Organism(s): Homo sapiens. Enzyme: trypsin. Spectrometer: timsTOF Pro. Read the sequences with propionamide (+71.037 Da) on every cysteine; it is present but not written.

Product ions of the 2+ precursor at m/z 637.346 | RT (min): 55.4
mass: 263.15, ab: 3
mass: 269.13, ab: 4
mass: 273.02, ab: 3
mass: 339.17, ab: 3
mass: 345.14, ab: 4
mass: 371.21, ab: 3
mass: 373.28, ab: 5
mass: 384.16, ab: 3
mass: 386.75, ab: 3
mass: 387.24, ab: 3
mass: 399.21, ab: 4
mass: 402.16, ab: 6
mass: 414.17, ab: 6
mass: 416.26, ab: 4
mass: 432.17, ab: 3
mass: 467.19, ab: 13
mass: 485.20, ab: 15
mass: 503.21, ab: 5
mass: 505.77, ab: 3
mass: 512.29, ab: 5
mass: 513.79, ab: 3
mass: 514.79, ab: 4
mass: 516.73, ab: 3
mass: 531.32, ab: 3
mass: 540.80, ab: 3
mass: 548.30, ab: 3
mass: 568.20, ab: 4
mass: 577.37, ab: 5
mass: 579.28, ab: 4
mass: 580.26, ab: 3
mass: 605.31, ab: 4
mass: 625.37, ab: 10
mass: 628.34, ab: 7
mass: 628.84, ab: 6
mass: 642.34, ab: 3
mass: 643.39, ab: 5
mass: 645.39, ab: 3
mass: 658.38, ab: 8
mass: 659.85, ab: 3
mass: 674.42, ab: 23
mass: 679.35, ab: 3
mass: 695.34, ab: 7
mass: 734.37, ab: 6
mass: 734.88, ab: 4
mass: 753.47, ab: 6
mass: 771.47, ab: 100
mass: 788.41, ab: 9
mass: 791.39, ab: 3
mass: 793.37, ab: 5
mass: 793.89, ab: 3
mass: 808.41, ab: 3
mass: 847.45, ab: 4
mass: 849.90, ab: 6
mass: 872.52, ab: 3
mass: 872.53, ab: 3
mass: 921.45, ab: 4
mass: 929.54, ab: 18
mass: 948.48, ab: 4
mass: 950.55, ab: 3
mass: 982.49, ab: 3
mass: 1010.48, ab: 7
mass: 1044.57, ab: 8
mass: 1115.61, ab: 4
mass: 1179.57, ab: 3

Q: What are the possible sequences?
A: TGADGTPPGFLLK 99%

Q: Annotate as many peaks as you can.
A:
m/z 345.14: b4
m/z 373.28: y3
m/z 384.16: b5-H2O
m/z 399.21: int. PPGF
m/z 402.16: b5
m/z 485.20: b6-H2O
m/z 503.21: b6
m/z 512.29: int. PPGFL
m/z 513.79: y10-H2O++
m/z 577.37: y5
m/z 625.37: int. PPGFLL
m/z 628.34: prec-H2O++
m/z 628.84: prec-NH3++
m/z 674.42: y6
m/z 771.47: y7
m/z 872.52: y8
m/z 929.54: y9
m/z 1044.57: y10
m/z 1115.61: y11

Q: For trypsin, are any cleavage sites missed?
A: Zero missed sites.

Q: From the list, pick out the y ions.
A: y3, y5, y6, y7, y8, y9, y10 and y11.

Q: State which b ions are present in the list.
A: b4, b5 and b6.